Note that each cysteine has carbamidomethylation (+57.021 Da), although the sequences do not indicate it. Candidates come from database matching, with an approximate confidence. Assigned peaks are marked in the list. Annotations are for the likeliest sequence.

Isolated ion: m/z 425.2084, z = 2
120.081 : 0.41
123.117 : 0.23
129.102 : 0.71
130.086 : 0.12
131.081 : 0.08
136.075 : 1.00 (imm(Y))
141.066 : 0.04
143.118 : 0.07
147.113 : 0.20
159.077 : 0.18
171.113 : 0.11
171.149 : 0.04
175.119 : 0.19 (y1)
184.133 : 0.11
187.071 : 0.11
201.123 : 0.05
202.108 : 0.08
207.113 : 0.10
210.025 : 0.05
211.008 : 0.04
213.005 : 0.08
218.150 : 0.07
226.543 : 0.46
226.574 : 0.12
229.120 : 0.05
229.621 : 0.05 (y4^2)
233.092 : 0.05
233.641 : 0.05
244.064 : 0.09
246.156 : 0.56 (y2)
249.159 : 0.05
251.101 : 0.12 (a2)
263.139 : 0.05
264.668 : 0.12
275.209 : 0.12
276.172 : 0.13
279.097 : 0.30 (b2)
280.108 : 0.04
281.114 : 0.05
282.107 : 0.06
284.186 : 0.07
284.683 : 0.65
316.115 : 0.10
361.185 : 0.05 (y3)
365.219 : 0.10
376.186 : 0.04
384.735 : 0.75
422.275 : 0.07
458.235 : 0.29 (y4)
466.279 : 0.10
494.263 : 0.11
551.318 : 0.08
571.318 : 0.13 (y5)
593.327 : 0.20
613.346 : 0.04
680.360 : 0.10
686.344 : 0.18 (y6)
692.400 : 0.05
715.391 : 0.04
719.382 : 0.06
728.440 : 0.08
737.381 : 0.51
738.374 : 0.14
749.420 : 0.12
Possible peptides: {"YDLPDAR": 0.99}
Chemical formula: C37H56N10O13
Mass error: -0.7 ppm
Intensity explained: 27%
Backbone bonds with an ion: 6 of 6
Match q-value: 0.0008
Taxon: Fervidobacterium pennivorans
Stretches of unproven order: none
Likely co-fragmented peptide: TGVVEFAK, charge 2, m/z 425.74; its peaks: y1 147.113, b2 159.077, y2 218.150, y3 365.219, y4 494.263, y5 593.327, y6 692.400, y7 749.420

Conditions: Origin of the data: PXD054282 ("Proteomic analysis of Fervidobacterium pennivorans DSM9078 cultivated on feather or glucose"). Origin (species): Fervidobacterium pennivorans DSM 9078. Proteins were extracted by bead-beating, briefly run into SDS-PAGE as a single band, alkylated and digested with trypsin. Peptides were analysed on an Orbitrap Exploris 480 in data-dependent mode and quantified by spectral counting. Sample conditions: strain: DSM 9078; genome: CP003260. Protein digestion was performed with trypsin. Instrument = Orbitrap Exploris 480.